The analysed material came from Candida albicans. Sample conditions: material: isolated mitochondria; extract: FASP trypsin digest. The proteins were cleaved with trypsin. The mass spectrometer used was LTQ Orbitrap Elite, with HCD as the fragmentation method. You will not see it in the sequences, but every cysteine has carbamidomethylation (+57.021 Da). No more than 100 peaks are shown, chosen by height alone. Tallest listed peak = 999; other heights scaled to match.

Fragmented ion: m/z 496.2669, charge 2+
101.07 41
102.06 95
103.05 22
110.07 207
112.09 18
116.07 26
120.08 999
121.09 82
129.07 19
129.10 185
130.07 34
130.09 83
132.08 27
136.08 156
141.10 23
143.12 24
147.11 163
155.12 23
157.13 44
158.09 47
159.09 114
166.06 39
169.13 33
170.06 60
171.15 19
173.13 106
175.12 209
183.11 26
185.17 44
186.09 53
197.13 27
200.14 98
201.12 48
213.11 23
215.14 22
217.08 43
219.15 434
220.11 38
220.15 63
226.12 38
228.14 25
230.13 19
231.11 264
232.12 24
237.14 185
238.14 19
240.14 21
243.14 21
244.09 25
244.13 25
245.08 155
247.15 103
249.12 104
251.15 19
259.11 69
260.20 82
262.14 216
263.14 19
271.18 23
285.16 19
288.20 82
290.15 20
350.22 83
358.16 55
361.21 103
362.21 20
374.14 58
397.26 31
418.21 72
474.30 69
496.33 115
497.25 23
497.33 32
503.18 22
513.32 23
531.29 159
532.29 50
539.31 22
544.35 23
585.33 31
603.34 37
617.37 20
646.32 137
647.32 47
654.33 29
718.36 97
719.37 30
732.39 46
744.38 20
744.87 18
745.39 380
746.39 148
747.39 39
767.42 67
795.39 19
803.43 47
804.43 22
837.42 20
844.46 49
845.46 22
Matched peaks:
175.12 → y1 +R
288.20 → y2 +L
531.29 → y4 +NE
646.32 → y5 +D
745.39 → y6 +V
844.46 → y7 +V
247.15 → b2 +FV
158.09 → y1-NH3
271.18 → y2-NH3
219.15 → a2
102.06 → imm(E)
112.09 → imm(R-NH3)
120.08 → imm(F)
121.09 → imm(F) M+1
220.15 → a2 M+1
532.29 → y4 M+1
647.32 → y5 M+1
746.39 → y6 M+1
747.39 → y6 M+2
845.46 → y7 M+1
Candidate peptides:
* FVVDNELR - 99%
Monoisotopic mass: 990.5134 Da; Bond coverage: 6 of 7; Protein: Kis1p (KIS1, Q59X47); Protein positions: 178-185; Precursor neutral mass: 990.519 Da; Order not fixed by the main ion series: N5-E6